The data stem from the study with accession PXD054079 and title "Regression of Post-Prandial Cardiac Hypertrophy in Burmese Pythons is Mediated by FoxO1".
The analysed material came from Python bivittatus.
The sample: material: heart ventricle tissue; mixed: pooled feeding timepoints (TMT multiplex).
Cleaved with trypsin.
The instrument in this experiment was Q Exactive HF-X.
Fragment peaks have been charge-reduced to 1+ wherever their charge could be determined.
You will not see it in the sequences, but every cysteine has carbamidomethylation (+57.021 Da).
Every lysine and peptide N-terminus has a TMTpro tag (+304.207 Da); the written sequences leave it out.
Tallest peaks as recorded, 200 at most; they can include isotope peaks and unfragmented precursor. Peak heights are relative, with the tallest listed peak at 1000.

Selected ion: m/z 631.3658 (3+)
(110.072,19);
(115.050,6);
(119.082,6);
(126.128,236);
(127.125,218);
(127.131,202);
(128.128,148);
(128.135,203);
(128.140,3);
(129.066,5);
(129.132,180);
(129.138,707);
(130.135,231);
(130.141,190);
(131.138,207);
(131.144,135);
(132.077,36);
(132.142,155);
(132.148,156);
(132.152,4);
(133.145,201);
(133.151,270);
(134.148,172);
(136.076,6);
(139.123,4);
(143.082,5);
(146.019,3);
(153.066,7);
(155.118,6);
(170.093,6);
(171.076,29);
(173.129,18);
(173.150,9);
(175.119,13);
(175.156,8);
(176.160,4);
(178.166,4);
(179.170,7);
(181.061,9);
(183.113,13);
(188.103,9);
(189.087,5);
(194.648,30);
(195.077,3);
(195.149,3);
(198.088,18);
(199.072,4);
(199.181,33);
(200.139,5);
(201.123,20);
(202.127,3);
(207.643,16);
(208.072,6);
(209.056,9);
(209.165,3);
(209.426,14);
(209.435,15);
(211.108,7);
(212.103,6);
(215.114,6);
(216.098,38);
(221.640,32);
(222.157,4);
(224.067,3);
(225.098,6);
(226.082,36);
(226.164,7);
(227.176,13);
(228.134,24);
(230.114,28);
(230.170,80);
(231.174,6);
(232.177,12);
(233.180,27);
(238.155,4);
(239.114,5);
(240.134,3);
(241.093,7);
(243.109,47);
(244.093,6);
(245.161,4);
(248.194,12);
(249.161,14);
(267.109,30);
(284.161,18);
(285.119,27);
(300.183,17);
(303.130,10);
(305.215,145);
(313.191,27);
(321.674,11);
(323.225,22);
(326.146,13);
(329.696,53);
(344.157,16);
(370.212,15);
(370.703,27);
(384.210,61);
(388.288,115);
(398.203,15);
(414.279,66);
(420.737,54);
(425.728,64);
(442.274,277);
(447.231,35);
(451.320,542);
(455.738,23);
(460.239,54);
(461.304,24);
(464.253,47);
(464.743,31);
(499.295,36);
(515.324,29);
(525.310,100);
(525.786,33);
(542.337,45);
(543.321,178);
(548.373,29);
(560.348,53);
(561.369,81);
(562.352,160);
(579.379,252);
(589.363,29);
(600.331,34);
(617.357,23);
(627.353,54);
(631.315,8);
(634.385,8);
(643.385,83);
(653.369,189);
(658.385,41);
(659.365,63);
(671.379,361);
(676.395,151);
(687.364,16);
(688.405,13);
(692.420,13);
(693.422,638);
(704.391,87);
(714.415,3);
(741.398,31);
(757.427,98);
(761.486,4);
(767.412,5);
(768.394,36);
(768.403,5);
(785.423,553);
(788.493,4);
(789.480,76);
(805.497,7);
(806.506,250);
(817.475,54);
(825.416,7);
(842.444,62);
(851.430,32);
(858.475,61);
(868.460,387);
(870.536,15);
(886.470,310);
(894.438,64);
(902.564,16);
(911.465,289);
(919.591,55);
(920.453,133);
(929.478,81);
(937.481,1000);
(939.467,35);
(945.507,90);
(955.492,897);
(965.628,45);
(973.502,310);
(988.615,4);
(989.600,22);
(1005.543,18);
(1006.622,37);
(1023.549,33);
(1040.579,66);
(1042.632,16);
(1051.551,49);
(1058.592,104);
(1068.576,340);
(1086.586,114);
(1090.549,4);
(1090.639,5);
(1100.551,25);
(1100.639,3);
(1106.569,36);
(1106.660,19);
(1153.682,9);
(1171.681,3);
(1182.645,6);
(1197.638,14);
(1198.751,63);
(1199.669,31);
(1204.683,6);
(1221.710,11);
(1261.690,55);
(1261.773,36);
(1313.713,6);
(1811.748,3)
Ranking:
1. HTQNTSLINQK	high, 99%
Elemental formula: C69[13C]14H140N20[15N]4O25
Calculated mass: 1891.0773 Da
Error: -0.9 ppm
Backbone bonds with an ion: 10 of 10
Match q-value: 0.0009
Observed mass: 1891.076 Da
Order taken from the database: none
Peaks accounted for:
y1	451.320
y1^2	226.164
y2	579.379
y3	693.422
y4	806.506
y5	919.591
y6	1006.622
y8	1221.710
b1	442.274
b1^2	221.640
b2	543.321
b3	671.379
b4	785.423
b5	886.470
b6	973.502
b7	1086.586
b8	1199.669
b9	1313.713
y2-H2O	561.369
y2-NH3	562.352
y3-NH3	676.395
y4-H2O	788.493
y4-NH3	789.480
y5-NH3	902.564
y6-H2O	988.615
y6-NH3	989.600
y7-NH3	1090.639
y8-NH3	1204.683
b2-H2O	525.310
b3-H2O	653.369
b4-H2O	767.412
b4-NH3	768.394
b4-H2O^2	384.210
b5-H2O	868.460
b6-H2O	955.492
b7-H2O	1068.576
b8-NH3	1182.645
a1	414.279
a2	515.324
a3	643.385
a4	757.427
a5	858.475
a6	945.507
a7	1058.592
a8	1171.681
internal TS-H2O	171.076
internal SL-CO	173.129
internal SL-H2O	183.113
internal NT-CO	188.103
internal TS	189.087
internal NT-H2O	198.088
internal LI-CO	199.181
internal IN-CO	200.139
internal SL	201.123
internal TQ-H2O	212.103
internal QN-CO	215.114
internal NT	216.098
internal LI	227.176
internal IN	228.134
internal TQ	230.114
internal QN	243.109
internal NTS-H2O	285.119
internal NTS	303.130
internal TQN-H2O	326.146
internal TQN	344.157
imm H	110.072
whole tag	305.215
reporter ion	126.128
reporter ion	127.125
reporter ion	127.131
reporter ion	128.128
reporter ion	128.135
reporter ion	128.140
reporter ion	129.132
reporter ion	129.138
reporter ion	130.135
reporter ion	130.141
reporter ion	131.138
reporter ion	131.144
reporter ion	132.142
reporter ion	132.148
reporter ion	132.152
reporter ion	133.145
reporter ion	133.151
reporter ion	134.148
internal SL+i	202.127